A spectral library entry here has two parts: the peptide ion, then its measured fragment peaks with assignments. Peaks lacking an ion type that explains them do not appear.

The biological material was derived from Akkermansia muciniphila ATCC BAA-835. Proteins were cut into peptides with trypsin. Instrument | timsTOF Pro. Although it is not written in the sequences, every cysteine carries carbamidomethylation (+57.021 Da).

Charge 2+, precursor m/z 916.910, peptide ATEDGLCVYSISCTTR
474.18	31	b(5)
569.26	49	b(6)-H2O
624.27	136	y(5)
729.29	19	b(7)-H2O
747.30	77	b(7)
766.35	75	y(13)^2
806.38	19	y(7)-H2O
824.39	132	y(7)
828.36	29	b(8)-H2O
830.87	65	y(14)^2
846.37	54	b(8)
881.38	26	y(15)^2
987.45	101	y(8)
1009.42	36	b(9)
1832.81	999	parent
Estimated confidence: confident

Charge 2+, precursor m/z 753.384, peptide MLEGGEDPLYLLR
217.14	87	a(2)
288.21	27	y(2)
374.17	90	b(3)
401.29	138	y(3)
431.19	61	b(4)
557.80	30	y(10)-H2O^2
564.35	145	y(4)
617.25	69	b(6)
631.32	48	y(11)^2
687.86	77	y(12)^2
732.29	106	b(7)
774.48	353	y(6)
889.51	87	y(7)
1018.56	28	y(8)
1075.58	27	y(9)
1132.60	95	y(10)
1261.65	110	y(11)
1505.77	999	parent
Estimated confidence: confident